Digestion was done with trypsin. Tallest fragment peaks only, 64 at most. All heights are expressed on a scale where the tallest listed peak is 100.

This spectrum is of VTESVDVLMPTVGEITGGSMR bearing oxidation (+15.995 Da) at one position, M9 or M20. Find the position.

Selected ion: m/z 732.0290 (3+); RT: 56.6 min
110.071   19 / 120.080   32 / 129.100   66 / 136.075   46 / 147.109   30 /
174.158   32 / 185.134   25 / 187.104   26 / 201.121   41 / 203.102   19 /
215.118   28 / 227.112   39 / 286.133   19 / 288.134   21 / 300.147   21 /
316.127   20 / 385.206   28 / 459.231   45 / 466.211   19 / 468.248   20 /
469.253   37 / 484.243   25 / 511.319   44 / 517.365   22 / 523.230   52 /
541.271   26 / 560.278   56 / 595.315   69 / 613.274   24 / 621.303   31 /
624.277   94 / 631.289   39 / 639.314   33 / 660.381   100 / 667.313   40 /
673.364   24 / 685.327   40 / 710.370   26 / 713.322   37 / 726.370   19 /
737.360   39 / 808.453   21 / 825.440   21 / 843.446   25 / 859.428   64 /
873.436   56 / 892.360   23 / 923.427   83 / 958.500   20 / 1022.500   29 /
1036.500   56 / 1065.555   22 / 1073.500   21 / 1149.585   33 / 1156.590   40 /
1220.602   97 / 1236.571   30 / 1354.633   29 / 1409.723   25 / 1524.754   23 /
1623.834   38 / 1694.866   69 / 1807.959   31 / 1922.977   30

M20 fits y6 at 624.277, y9 at 923.427 and y12 at 1220.602; the alternative, M9, fails to. Answer: M20 (VTESVDVLMPTVGEITGGSM[+15.9949]R).

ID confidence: 99%
Fragment annotation:
m/z 201.121: b2
m/z 459.231: y5-CH4SO
m/z 466.211: y4
m/z 484.243: internal PTVGE
m/z 523.230: y5
m/z 560.278: y6-CH4SO
m/z 613.274: b6-H2O
m/z 624.277: y6
m/z 631.289: b6
m/z 667.313: y13-H2O++
m/z 673.364: y7-CH4SO
m/z 737.360: y7
m/z 825.440: b8-H2O
m/z 843.446: b8
m/z 859.428: y9-CH4SO
m/z 923.427: y9
m/z 958.500: y10-CH4SO
m/z 1022.500: y10
m/z 1156.590: y12-CH4SO
m/z 1220.602: y12
Likely co-fragmented peptide: LGVDIAVDSTGVFKELDSAQK, charge 3, m/z 731.39; its peaks: b4 385.206, y9 1065.555, y13 1409.723, y14 1524.754, y15 1623.834, y16 1694.866, y18 1922.977